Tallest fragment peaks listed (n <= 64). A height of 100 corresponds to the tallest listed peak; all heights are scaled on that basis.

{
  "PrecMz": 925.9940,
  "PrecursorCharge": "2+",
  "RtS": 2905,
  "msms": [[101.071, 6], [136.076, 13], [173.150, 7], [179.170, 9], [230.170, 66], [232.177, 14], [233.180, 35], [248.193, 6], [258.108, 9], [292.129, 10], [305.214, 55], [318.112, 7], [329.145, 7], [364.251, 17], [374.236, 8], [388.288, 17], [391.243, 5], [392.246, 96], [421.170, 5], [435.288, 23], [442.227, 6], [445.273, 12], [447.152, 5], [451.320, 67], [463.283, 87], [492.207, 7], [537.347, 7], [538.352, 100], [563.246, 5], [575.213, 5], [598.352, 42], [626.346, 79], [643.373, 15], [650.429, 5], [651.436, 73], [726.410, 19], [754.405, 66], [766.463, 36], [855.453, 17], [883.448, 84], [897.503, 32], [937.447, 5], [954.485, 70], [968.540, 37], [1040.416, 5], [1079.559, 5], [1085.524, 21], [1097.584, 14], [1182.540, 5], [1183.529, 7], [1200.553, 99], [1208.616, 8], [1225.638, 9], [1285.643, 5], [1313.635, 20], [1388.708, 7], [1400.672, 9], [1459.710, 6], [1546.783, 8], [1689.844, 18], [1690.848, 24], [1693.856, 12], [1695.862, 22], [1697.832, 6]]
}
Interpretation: (+304.21)-SAYQEAMDISK(+304.21) (confidence 0.99)
Mods: a TMTpro tag on the N-terminus and a TMTpro tag on K11
Molecular formula: C68[13C]14H133N15[15N]4O26S
Explained intensity: 80%
Backbone bonds with an ion: 10 of 10
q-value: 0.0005
Precursor neutral mass: 1849.973 Da
Order not shown by the fragments: none
Annotated peaks:
101.071,imm(Q)
136.076,imm(Y)
258.108,int(QE)
292.129,int(YQ)
305.214,whole tag
318.112,int(AMD)
329.145,int(QEA)
364.251,a1
392.246,b1
421.170,int(YQE)
435.288,a2
445.273,b2-H2O
447.152,int(EAMD)
451.320,y1
463.283,b2
492.207,int(AYQE)
538.352,y2
598.352,a3
626.346,b3
651.436,y3
726.410,a4
754.405,b4
766.463,y4
855.453,a5
883.448,b5
897.503,y5
954.485,b6
968.540,y6
1085.524,b7
1097.584,y7
1182.540,b8-H2O
1183.529,b8-NH3
1200.553,b8
1208.616,y8-NH3
1225.638,y8
1285.643,a9
1313.635,b9
1388.708,y9
1400.672,b10

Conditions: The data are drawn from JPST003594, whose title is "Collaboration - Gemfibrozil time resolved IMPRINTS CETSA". The analysed material came from Homo sapiens. The sample: strain: PC3; fraction: 8. Digestion of the proteins employed trypsin. Precursors were fragmented using HCD; instrument: Q Exactive.